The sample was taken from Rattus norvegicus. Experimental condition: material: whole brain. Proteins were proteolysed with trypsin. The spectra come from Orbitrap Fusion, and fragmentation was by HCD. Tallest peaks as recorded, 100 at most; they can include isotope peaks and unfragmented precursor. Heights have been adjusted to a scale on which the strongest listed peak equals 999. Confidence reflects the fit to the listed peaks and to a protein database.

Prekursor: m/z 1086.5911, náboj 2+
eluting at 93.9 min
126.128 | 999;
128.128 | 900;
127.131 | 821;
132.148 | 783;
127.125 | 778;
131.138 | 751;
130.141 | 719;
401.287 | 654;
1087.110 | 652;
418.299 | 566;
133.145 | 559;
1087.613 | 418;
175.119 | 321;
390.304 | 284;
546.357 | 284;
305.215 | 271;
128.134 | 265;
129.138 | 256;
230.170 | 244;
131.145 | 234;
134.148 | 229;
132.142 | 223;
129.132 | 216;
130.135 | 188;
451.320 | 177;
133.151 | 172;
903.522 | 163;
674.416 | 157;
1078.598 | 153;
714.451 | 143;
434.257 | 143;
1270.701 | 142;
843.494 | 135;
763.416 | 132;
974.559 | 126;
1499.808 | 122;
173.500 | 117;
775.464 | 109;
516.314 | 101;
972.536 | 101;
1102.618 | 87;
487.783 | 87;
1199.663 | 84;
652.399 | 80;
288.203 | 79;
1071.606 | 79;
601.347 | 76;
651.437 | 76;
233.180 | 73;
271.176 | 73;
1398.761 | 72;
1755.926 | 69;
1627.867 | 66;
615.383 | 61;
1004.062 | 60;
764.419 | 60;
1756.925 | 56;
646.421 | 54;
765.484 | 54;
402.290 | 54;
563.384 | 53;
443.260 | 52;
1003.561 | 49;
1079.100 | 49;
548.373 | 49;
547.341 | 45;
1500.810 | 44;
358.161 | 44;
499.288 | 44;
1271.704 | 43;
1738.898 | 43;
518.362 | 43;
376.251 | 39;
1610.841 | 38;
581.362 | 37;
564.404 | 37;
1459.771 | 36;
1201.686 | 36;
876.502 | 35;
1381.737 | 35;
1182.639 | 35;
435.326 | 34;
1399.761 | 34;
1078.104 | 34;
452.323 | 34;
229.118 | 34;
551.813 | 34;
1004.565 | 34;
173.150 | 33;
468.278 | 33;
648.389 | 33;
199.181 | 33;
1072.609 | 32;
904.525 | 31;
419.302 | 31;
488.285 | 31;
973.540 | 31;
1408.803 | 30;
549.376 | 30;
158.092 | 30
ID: (+304.21)-EITDLC(+57.02)NELESLK(+304.21), high, 90%
Modifications: a TMTpro tag on the N-terminus, carbamidomethylation on C6 and a TMTpro tag on K13
Chemical formula: C81[13C]14H160N18[15N]4O32S
Share of listed intensity explained: 55%
Organism: Rattus norvegicus
Peak assignments: 451.320: y1, 564.404: y2, 651.437: y3, 434.257: b1, 547.341: b2, 648.389: b3, 763.416: b4, 876.502: b5, 305.215: tag ion, 126.128: tag reporter, 127.125: tag reporter, 127.131: tag reporter, 128.128: tag reporter, 128.134: tag reporter, 129.132: tag reporter, 129.138: tag reporter, 130.135: tag reporter, 130.141: tag reporter, 131.138: tag reporter, 131.145: tag reporter, 132.142: tag reporter, 132.148: tag reporter, 133.145: tag reporter, 133.151: tag reporter, 134.148: tag reporter, 452.323: y1 13C, 764.419: b4 13C